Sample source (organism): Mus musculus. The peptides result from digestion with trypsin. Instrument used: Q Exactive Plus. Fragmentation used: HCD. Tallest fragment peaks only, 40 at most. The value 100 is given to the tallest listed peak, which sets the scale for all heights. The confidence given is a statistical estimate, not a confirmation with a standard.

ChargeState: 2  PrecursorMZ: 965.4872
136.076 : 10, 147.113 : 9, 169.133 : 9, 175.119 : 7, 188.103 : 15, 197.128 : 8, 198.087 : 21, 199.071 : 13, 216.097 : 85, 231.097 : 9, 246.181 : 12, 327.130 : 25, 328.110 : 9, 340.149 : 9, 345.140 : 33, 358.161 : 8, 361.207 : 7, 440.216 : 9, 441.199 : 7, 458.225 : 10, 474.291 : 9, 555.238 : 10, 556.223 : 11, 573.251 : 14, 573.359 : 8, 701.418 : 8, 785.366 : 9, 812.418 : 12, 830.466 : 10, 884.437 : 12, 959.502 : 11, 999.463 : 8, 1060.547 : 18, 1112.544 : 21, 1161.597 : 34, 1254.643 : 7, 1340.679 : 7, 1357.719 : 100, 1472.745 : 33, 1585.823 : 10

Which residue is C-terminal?
K, that is, lysine.

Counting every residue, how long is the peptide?
It contains 17 residues.

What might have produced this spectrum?
1. NTELDPVTTEEQVLDVK - 0.99

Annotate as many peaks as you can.
147.113 [y1]; 169.133 [int. PV-CO]; 188.103 [a2]; 197.128 [int. PV]; 198.087 [b2-H2O]; 199.071 [b2-NH3]; 216.097 [b2]; 231.097 [int. TE]; 246.181 [y2]; 327.130 [b3-H2O]; 328.110 [b3-NH3]; 340.149 [int. ELD-H2O]; 345.140 [b3]; 358.161 [int. ELD]; 361.207 [y3]; 440.216 [b4-H2O]; 441.199 [b4-NH3]; 458.225 [b4]; 474.291 [y4]; 555.238 [b5-H2O]; 556.223 [b5-NH3]; 573.251 [b5]; 573.359 [y5]; 701.418 [y6]; 830.466 [y7]; 959.502 [y8]; 1060.547 [y9]; 1161.597 [y10]; 1357.719 [y12]; 1472.745 [y13]; 1585.823 [y14]

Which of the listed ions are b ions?
b2, b3, b4 and b5.

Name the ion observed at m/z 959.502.
The peak at m/z 959.502 is assigned to y8, which represents the last 8 residues (EEQVLDVK), charge 1+.

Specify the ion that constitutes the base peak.
The signal at m/z 1357.719 is annotated y12: the last 12 residues (PVTTEEQVLDVK), charge 1+.

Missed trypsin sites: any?
No missed cleavages.